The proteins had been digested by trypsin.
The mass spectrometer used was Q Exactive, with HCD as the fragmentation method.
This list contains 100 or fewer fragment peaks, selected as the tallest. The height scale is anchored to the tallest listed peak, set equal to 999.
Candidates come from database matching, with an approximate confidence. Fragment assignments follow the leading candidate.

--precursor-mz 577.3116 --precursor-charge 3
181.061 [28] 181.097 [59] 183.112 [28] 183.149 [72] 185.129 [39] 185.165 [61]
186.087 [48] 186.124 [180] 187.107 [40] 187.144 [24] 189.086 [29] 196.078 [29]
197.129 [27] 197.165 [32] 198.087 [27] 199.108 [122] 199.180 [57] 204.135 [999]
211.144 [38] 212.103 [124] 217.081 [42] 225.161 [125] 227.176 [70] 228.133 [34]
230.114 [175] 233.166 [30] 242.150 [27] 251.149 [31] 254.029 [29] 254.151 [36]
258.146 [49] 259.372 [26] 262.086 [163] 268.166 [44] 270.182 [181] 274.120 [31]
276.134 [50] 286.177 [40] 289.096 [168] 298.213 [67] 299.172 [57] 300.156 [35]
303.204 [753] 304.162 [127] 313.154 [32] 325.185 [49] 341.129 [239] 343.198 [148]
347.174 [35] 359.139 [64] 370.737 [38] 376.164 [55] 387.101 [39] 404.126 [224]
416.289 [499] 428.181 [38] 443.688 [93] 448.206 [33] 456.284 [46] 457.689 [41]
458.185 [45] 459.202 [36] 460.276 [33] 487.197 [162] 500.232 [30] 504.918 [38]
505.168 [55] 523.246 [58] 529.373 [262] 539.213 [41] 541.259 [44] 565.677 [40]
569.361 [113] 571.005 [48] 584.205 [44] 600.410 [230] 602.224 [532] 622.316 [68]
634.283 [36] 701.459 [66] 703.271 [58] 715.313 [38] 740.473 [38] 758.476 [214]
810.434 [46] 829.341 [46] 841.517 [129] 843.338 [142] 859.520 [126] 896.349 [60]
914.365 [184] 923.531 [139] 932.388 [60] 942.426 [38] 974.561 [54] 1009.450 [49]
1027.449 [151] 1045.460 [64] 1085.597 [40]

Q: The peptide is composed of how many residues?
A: Peptide length = 17 residues.

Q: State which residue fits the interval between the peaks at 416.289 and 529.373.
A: Observed difference: 113.084. Matching residue: leucine or isoleucine (L/I). Residue mass: 113.084.

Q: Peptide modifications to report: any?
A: Yes. To report: carbamidomethylation on C6.

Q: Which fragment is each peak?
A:
y2 +GK 204.135
y3 +V 303.204
y4 +I 416.289
y5 +I 529.373
y6 +A 600.410
y7 +T 701.459
y8 +G 758.476
y9 +T 859.520
y10 +D 974.561
b3 +GVL 270.182
y2-18 186.124
y2-17 187.107
y3-17 286.177
y8-18 740.473
y8-18^2+ 370.737
y9-18 841.517
y11-17 1085.597
int. GTA-18 212.103
int. GTA 230.114
int. AII 298.213
int. PTC(+57.02)-18 341.129
int. GTAI 343.198
int. PTC(+57.02) 359.139
int. C(+57.02)QD 404.126
int. PTC(+57.02)Q 487.197
int. PTC(+57.02)QD 602.224
int. PTC(+57.02)QDT 703.271

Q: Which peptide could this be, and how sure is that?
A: GVLPTC(+57.02)QDTGTAIIVGK, 99%